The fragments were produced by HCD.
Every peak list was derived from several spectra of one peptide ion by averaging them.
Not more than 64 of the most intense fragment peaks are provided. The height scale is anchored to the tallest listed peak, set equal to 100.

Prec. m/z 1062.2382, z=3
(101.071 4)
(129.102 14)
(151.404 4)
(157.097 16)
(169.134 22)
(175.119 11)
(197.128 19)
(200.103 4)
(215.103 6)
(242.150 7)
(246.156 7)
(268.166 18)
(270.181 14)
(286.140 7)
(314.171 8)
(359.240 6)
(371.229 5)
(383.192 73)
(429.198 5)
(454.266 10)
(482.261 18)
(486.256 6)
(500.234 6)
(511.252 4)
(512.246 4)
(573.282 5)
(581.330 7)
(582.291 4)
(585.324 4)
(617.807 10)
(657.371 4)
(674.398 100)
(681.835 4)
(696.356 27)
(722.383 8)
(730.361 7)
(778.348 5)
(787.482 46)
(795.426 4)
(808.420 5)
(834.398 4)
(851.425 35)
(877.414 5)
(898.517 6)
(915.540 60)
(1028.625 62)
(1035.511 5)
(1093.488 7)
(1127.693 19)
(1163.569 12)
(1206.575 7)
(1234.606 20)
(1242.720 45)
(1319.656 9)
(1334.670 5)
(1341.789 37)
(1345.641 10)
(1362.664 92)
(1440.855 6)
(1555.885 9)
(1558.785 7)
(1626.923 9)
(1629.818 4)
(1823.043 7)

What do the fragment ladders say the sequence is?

The precursor's neutral mass is 3183.693 Da, given m/z 1062.2382 and charge 3+.

From the C-terminus, the y series, with water plus one proton (19.018) as its origin:
y1 175.119: +156.101 = R
y2 246.156: +71.037 = A
y3 359.240: +113.084 = L/I
y(n) 674.398: +315.158 = an unassigned stretch
y(n) 787.482: +113.084 = L/I
y(n) 915.540: +128.058 = Q
y(n) 1028.625: +113.085 = L/I
y(n) 1127.693: +99.068 = V
y(n) 1242.720: +115.027 = D
y(n) 1341.789: +99.069 = V
y(n) 1440.855: +99.066 = V
y(n) 1555.885: +115.030 = D
y(n) 1626.923: +71.038 = A
y(n) 1823.043: +196.120 = a gap that may be P + V (this step gives no order)
Interval from the last y ion to the full peptide (MH+): 1361.66 = an unassigned stretch

b ions in order from the N-terminus, measured from a proton (1.007):
b(n) 157.097: +156.090 = a gap that may be R, or G + V (this step gives no order)
b(n) 270.181: +113.084 = L/I
b(n) 371.229: +101.048 = T
b(n) 486.256: +115.027 = D
b(n) 585.324: +99.068 = V
b(n) 722.383: +137.059 = H
b(n) 851.425: +129.042 = E
b(n) 1035.511: +184.086 = a gap that may be P + S (this step gives no order)
b(n) 1163.569: +128.058 = Q
b(n) 1234.606: +71.037 = A
b(n) 1362.664: +128.058 = Q
b(n) 1558.785: +196.121 = a gap that may be P + V (this step gives no order)
b(n) 1629.818: +71.033 = A

Combined: [gap 156.090]LTDVHE[gap 184.086]QAQ[gap 196.121]ADVVDVLQL[gap 315.158]LAR. These steps give only the mass of each gap. Read L as L or I.

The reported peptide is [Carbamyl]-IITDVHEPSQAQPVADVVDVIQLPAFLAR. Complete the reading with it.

156.090 = [Carbamyl]-I (calculated 156.090)
184.086 = PS (calculated 184.085)
196.121 = PV (calculated 196.121)
315.158 = PAF (calculated 315.158)
The peptide's calculated mass is 3183.693 Da.

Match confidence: 99%
Explained peaks: 101.07 [immonium Q] | 129.10 [a1] | 157.10 [b1] | 169.13 [internal-PV-CO] | 175.12 [y1] | 197.13 [internal-PV] | 200.10 [internal-QA] | 215.10 [internal-DV] | 242.15 [internal-IQ] | 246.16 [y2] | 268.17 [internal-PVA] | 270.18 [b2] | 286.14 [internal-VAD] | 314.17 [internal-DVV] | 359.24 [y3] | 371.23 [b3] | 383.19 [internal-PVAD] | 429.20 [internal-DVVD] | 482.26 [internal-PVADV] | 486.26 [b4] | 512.25 [internal-PSQAQ] | 573.28 [b10-H2O^2] | 581.33 [internal-PVADVV] | 582.29 [b10^2] | 585.32 [b5] | 617.81 [b11^2] | 657.37 [y6-NH3] | 674.40 [y6] | 681.84 [b12^2] | 722.38 [b6] | 730.36 [b13^2] | 787.48 [y7] | 851.43 [b7] | 898.52 [y8-NH3] | 915.54 [y8] | 1028.63 [y9] | 1035.51 [b9] | 1127.69 [y10] | 1163.57 [b10] | 1234.61 [b11] | 1242.72 [y11] | 1334.67 [a12] | 1341.79 [y12] | 1345.64 [b12-NH3] | 1362.66 [b12] | 1440.86 [y13] | 1555.89 [y14] | 1558.79 [b14] | 1626.92 [y15] | 1629.82 [b15] | 1823.04 [y17]